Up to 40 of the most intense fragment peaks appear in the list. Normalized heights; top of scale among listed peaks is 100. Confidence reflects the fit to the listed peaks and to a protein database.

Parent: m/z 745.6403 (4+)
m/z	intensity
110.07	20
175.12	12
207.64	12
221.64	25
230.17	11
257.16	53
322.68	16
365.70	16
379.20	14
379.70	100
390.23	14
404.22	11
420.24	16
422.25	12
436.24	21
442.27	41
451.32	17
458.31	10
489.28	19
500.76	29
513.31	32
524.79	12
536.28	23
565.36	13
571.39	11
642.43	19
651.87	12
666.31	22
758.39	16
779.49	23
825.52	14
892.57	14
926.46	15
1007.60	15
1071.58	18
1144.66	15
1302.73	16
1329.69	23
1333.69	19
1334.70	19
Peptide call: [TMTpro]-HAMNLEAVNTYEGTHDIHALILGR
ID confidence: 99%
Molecular formula: C124[13C]7H208N36[15N]2O39S | Matched intensity: 64% | From protein: Glutaryl-CoA dehydrogenase, mitochondrial (GCDH, Q92947) | Location: 403-426 | Protein's organism: Homo sapiens
Fragment annotation: 110.07: immonium H; 175.12: y1; 221.64: b1(2+); 257.16: b2(2+); 322.68: b3(2+); 379.70: b4(2+); 436.24: b5(2+); 442.27: b1; 458.31: y4; 500.76: b6(2+); 513.31: b2; 536.28: b7(2+); 571.39: y5; 642.43: y6; 651.87: y12(2+); 758.39: b4; 779.49: y7; 892.57: y8; 1007.60: y9; 1144.66: y10; 1302.73: y12

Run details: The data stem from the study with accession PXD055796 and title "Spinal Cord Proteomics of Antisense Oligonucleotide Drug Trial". Sample organism: Homo sapiens. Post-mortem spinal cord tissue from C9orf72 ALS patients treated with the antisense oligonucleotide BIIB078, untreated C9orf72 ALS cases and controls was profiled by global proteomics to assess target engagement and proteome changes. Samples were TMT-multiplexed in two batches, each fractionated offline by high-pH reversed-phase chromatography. Conditions of this sample: run type: fraction series; material: spinal cord tissue; extract: high-pH reversed-phase peptide fraction; fraction: 87. The peptides result from digestion with trypsin. The instrument in this experiment was Orbitrap Astral; ions were fragmented by HCD.